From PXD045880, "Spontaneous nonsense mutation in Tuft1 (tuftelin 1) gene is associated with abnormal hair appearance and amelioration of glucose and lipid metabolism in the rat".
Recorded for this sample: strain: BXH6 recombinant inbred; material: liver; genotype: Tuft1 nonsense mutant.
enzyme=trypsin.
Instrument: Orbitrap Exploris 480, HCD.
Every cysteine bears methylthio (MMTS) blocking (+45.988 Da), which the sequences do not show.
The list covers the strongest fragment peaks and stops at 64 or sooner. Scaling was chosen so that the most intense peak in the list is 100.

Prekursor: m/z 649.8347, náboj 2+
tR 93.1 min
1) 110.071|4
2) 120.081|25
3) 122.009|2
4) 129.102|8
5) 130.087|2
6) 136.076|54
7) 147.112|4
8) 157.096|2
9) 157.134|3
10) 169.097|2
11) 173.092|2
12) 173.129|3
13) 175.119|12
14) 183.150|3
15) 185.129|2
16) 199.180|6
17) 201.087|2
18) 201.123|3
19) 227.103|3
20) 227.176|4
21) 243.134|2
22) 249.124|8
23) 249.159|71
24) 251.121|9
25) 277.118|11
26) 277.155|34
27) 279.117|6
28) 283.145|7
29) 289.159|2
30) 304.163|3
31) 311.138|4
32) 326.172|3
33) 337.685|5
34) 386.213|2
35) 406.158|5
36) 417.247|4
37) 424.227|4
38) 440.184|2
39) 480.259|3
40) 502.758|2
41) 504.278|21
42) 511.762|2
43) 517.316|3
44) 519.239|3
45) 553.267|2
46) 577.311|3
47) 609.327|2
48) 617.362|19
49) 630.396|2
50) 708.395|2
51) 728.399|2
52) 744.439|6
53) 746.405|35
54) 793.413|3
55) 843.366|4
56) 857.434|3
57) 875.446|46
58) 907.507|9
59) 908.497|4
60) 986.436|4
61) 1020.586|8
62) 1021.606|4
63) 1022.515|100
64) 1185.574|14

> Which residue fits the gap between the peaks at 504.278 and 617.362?
Subtraction gives 113.084, which matches the residue mass of leucine or isoleucine (L/I) (113.084).

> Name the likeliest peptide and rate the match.
LYFEELSLER (confidence 99%)

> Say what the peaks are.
[(120.081, "Imm-F"), (136.076, "Imm-Y"), (173.129, "internal-LS-CO"), (175.119, "y1"), (201.123, "internal-LS"), (243.134, "internal-EL"), (249.124, "internal-FE-CO"), (249.159, "a2"), (277.118, "internal-FE"), (277.155, "b2"), (283.145, "internal-YF-CO"), (304.163, "y2"), (311.138, "internal-YF"), (406.158, "internal-FEE"), (417.247, "y3"), (424.227, "b3"), (440.184, "internal-YFE"), (502.758, "y8-H2O²⁺"), (504.278, "y4"), (511.762, "y8²⁺"), (553.267, "b4"), (617.362, "y5"), (728.399, "y6-H2O"), (746.405, "y6"), (857.434, "y7-H2O"), (875.446, "y7"), (1022.515, "y8"), (1185.574, "y9")]